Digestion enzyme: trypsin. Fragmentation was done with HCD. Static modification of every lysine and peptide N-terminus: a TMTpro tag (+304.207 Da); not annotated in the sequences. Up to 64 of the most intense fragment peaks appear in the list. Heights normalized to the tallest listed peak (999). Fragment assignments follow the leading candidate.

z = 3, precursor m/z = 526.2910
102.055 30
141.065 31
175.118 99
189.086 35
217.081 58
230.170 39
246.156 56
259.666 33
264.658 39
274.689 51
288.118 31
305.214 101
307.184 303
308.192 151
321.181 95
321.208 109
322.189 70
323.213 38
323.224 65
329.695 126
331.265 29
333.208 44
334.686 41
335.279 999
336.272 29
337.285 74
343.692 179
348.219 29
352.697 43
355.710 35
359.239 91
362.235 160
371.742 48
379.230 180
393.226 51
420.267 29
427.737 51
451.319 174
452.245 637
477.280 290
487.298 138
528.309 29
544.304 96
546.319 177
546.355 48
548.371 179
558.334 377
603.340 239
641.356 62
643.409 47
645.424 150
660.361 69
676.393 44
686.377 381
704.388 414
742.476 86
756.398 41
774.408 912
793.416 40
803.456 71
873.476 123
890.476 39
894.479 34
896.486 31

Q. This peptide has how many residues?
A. Its length is 13 residues.

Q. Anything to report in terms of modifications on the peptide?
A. None to report.

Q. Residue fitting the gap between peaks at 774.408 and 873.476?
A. Here the gap is 99.068, a match for valine (V) with its residue mass of 99.068.

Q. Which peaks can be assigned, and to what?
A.
y1	175.118
y2	246.156
y3	359.239
y4	487.298
y5	558.334
y7	774.408
y8	873.476
b1	362.235
b3	546.319
b4	603.340
b5	704.388
b6	803.456
y7-H2O	756.398
b3-H2O	528.309
b5-H2O	686.377
a5	676.393
internal-SEA	288.118
Imm-E	102.055
whole tag	305.214

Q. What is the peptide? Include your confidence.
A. {"GPSGTVSEAQLAR": "high, 99%"}

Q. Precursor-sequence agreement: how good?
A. Theoretical m/z 526.2920; mass error -1.9 ppm.

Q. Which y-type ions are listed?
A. y1, y2, y3, y4, y5, y7 and y8.

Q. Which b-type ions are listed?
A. b1, b3, b4, b5 and b6.

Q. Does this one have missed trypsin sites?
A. Zero.